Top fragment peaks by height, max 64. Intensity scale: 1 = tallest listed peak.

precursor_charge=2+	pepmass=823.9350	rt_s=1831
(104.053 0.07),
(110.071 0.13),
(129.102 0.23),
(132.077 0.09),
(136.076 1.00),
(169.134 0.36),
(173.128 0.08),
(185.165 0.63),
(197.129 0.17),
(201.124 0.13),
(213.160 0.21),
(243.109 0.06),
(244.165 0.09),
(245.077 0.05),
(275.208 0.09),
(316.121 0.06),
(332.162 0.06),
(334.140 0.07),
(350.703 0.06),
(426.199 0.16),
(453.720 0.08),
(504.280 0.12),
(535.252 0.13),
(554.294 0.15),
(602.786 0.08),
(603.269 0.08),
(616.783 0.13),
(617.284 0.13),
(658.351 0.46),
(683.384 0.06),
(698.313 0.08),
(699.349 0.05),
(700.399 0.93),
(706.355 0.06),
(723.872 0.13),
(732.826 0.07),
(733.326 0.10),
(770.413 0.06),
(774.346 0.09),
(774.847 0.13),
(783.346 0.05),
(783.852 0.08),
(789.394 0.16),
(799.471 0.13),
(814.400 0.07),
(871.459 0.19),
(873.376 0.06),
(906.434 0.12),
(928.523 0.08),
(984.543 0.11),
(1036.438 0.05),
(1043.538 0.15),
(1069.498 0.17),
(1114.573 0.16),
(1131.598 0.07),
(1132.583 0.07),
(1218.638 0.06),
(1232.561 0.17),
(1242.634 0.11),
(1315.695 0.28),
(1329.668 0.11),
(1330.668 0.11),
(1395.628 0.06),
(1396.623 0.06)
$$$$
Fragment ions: 104.053 [immonium M], 110.071 [immonium H], 173.128 [a2], 201.124 [b2], 332.162 [b3], 658.351 [y11²⁺], 723.872 [y12²⁺], 770.413 [y6], 871.459 [y7], 984.543 [y8], 1114.573 [y9-NH3], 1218.638 [y10], 1315.695 [y11]
Leading candidate: SLMPSFITAMKQHR (prob. 98%)
Mods: none | Formula: C72H119N21O19S2 | Calculated monoisotopic mass: 1645.8433 Da | Explained intensity: 20% | Backbone bonds with an ion: 6 of 13 | Taxon: Akkermansia muciniphila
Apparently also in the isolation window: IVPVSGVEHAEYYYSTYSGAADEVPVNDKK (4+, m/z 822.65): 213.160 [b2], 275.208 [y2], 504.280 [y4], 700.399 [y6], 799.471 [y7], 1043.538 [y9], 1242.634 [y12], 1329.668 [y13]

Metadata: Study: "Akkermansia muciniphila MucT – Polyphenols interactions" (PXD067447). Organism(s): Akkermansia muciniphila ATCC BAA-835. For digestion, trypsin was used. The instrument was Orbitrap Exploris 480, and the fragmentation method was HCD.